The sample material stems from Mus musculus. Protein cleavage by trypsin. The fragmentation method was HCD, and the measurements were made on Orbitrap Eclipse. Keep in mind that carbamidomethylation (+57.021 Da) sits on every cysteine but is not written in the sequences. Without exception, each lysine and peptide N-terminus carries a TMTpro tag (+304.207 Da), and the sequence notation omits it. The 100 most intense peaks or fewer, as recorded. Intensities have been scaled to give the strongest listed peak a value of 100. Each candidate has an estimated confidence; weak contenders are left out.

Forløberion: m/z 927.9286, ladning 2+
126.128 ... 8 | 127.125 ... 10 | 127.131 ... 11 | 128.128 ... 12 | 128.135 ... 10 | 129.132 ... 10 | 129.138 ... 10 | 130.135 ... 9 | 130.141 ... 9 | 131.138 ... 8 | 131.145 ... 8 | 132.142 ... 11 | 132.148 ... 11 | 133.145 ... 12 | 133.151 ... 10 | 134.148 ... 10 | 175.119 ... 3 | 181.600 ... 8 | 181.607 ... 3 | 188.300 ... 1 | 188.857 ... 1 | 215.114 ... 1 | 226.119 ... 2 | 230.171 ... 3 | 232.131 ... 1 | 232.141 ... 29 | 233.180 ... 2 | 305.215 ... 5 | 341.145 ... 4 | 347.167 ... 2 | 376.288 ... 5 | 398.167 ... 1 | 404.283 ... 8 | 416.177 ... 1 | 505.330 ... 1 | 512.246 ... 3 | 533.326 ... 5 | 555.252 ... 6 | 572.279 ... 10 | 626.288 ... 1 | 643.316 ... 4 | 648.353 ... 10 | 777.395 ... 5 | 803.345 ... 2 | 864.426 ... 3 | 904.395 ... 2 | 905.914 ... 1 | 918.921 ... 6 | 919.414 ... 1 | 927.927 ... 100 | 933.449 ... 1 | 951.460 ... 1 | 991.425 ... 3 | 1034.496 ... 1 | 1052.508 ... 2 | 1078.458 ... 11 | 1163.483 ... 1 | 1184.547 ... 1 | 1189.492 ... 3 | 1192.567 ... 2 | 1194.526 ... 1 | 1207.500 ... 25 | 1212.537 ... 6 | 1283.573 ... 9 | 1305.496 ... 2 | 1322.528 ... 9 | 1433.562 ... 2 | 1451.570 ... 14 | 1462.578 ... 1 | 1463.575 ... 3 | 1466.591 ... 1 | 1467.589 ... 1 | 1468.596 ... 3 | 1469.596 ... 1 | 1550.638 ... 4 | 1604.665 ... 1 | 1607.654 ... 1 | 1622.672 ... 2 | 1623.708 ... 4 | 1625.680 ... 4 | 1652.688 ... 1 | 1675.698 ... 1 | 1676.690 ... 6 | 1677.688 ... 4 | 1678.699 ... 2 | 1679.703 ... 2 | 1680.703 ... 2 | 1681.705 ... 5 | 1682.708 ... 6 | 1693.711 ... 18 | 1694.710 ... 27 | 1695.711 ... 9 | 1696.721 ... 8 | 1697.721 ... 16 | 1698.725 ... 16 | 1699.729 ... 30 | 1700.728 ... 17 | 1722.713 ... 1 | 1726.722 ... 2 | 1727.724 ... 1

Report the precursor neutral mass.
By the relation M = (m/z − 1.00728) × 2, M is 1853.843 Da.

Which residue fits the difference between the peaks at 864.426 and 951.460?
Taking the difference yields 87.034, in agreement with serine (S), residue mass 87.032.

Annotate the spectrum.
175.119 y1, 232.141 y2, 347.167 y3, 572.279 y5, 643.316 y6, 803.345 y7, 904.395 y8, 991.425 y9, 1078.458 y10, 1207.500 y11, 1322.528 y12, 1451.570 y13, 404.283 b1, 533.326 b2, 648.353 b3, 777.395 b4, 864.426 b5, 951.460 b6, 1052.508 b7, 1212.537 b8, 1283.573 b9, 1623.708 b12, 215.114 y2-NH3, 555.252 y5-NH3, 626.288 y6-NH3, 1189.492 y11-H2O, 1305.496 y12-NH3, 1433.562 y13-H2O, 933.449 b6-H2O, 1034.496 b7-H2O, 1194.526 b8-H2O, 376.288 a1, 505.330 a2, 1184.547 a8, 918.921 prec-H2O(2+), 927.927 prec(2+), 226.119 int PQ, 341.145 int PQD, 398.167 int PQDG, 305.215 intact tag, 126.128 tag reporter, 127.125 tag reporter, 127.131 tag reporter, 128.128 tag reporter, 128.135 tag reporter, 129.132 tag reporter, 129.138 tag reporter, 130.135 tag reporter, 130.141 tag reporter, 131.138 tag reporter, 131.145 tag reporter, 132.142 tag reporter, 132.148 tag reporter, 133.145 tag reporter, 133.151 tag reporter, 134.148 tag reporter

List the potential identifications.
VEDESSTCAPQDGR
Conf.: 99%

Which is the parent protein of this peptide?
WASH complex subunit 2 (Washc2, Q6PGL7), residues 807 to 820.

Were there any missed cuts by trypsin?
Missed sites: 0.

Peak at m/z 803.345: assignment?
At m/z 803.345 the ion is y7, which denotes the last 7 residues (CAPQDGR), charge 1+.

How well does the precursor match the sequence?
The calculated m/z equals 927.9266; accordingly, the error equals +2.2 ppm.